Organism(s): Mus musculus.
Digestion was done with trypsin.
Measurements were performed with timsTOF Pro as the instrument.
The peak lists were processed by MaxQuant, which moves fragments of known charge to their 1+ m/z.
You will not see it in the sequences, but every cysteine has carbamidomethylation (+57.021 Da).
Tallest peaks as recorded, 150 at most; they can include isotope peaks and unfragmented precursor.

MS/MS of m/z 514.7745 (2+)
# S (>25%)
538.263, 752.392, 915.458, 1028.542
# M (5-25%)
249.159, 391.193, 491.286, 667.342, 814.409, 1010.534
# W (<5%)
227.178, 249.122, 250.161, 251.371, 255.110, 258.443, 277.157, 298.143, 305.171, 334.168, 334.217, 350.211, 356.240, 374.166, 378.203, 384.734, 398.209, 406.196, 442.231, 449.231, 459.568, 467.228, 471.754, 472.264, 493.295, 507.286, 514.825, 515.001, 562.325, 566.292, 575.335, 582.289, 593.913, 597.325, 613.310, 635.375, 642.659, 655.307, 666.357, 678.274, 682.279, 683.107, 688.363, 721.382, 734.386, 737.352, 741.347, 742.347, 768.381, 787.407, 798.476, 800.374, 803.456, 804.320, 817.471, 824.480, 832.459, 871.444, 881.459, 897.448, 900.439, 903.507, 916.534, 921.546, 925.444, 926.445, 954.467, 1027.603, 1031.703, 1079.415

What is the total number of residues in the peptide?
Residue count: 7.

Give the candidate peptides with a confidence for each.
LYK[hydroxyisobutyryl]FTDR (confidence 90%)

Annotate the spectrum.
y3 at 391.19 | y4 at 538.26 | y5 at 752.39 | y6 at 915.46 | b2 at 277.16 | b3 at 491.29 | y3-NH3 at 374.17 | y5-H2O at 734.39 | y6-H2O at 897.45 | y6-H2O++ at 449.23 | a2 at 249.16 | precursor at 1028.54 | int FT at 249.12 | int YK[hydroxyisobutyryl] at 378.20 | a2 isotope at 250.16